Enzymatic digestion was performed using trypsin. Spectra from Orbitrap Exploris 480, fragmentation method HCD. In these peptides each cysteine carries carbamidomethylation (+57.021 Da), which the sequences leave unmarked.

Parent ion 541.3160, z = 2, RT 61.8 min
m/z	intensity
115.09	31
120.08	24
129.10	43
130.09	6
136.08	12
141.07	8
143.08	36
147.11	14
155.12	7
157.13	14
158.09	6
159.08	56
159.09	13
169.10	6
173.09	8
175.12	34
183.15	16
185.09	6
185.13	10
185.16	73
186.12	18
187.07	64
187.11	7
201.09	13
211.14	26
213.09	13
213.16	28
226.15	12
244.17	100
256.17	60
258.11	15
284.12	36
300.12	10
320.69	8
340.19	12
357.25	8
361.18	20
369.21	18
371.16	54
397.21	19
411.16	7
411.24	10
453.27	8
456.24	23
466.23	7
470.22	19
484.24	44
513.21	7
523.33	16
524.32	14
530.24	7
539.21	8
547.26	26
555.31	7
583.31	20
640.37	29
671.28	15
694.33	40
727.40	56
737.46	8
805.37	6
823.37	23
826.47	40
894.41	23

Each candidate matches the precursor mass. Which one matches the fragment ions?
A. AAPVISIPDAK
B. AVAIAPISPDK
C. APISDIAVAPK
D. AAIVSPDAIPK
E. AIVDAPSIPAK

Answer D: AAIVSPDAIPK. Count of matched b and y ions: 2 for A, 3 for B, 5 for C, 9 for D and 2 for E.

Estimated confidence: 0.99
Peak labels: 244.17 y2; 256.17 b3; 727.40 y7; 371.16 int(SPDA); 129.10 y1-H2O; 826.47 y8; 284.12 int(PDA); 143.08 b2; 115.09 a2; 640.37 y6; 397.21 int(PDAI); 147.11 y1; 226.15 y2-H2O; 300.12 int(SPD); 357.25 y3; 320.69 y6++; 130.09 y1-NH3